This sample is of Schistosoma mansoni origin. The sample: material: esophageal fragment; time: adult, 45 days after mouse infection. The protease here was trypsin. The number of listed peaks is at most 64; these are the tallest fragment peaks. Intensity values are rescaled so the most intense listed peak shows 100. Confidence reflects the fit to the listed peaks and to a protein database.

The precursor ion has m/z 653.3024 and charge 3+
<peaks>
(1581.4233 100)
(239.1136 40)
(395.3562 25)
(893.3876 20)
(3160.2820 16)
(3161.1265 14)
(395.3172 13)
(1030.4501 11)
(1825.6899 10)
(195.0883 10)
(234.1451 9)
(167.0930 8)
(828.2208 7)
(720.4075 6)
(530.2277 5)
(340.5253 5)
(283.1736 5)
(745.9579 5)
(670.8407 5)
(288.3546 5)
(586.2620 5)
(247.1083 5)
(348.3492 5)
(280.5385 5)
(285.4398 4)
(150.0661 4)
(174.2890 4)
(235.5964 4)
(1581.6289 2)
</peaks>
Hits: {"THQYTTPVHGEQTDESK": 0.90}
PTMs: none
Formula: C82H124N24O32
Monoisotopic mass: 1956.8813 Da
Precursor error: +2.1 ppm
Intensity explained: 23%
Backbone bonds with an ion: 4 of 16
Precursor neutral mass: 1956.885 Da
Order not shown by the fragments: T1-H2, Q3-V8, G10-E15, S16-K17
Annotated peaks:
y2	234.15
b2	239.11
y8	893.39
y9	1030.45